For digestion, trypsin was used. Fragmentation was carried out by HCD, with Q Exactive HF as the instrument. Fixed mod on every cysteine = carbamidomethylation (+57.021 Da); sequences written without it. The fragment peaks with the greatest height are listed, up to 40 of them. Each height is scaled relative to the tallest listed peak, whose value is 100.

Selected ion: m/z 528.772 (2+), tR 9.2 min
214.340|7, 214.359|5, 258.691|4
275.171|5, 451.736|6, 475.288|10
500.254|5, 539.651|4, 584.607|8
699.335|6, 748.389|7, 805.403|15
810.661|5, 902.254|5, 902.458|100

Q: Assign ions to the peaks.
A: 275.17 is y_3, 475.29 is y_4, 748.39 is y_7, 805.40 is y_8, 902.46 is y_9, 451.74 is y_9^2, 500.25 is y_10^2

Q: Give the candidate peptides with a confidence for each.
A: GPPGSADK(lac)AGK - very likely, 90%

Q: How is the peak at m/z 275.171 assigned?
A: Ion: y_3. m/z: 275.171. Corresponds to the last 3 residues (AGK), charge 1+.

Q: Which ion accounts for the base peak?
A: m/z 902.458 corresponds to y_9, i.e. the last 9 residues (PGSADKAGK), charge 1+.